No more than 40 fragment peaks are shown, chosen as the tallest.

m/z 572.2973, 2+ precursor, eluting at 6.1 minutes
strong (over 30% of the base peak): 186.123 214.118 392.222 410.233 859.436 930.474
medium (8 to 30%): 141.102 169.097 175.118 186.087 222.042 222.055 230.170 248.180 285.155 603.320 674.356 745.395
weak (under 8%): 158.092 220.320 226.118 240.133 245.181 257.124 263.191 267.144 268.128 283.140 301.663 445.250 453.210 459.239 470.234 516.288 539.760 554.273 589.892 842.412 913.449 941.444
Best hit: NVANAASAQAAR [very high]
Formula: C45H78N18O17
Calculated monoisotopic mass: 1142.5792 Da
Explained intensity: 64%
Backbone bonds with an ion: 8 of 11
Neutral mass: 1142.580 Da
Identified fragments: y1 (175.12), y4 (445.25), y5 (516.29), y6 (603.32), y7 (674.36), y8 (745.40), y9 (859.44), y10 (930.47), b2 (214.12), b3 (285.16), b5 (470.23), y1-17 (158.09), y9-17 (842.41), y10-17 (913.45), b3-18 (267.14), b3-17 (268.13), b5-17 (453.21), a2 (186.12), internal-AN (186.09), internal-ANA (257.12)

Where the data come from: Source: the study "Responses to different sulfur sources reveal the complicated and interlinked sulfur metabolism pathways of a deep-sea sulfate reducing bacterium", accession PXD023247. Origin (species): Oceanidesulfovibrio marinus. Conditions of this sample: run type: fraction series; strain: CS1; material: cells. The digesting enzyme was trypsin. Instrument: Q Exactive Plus, HCD.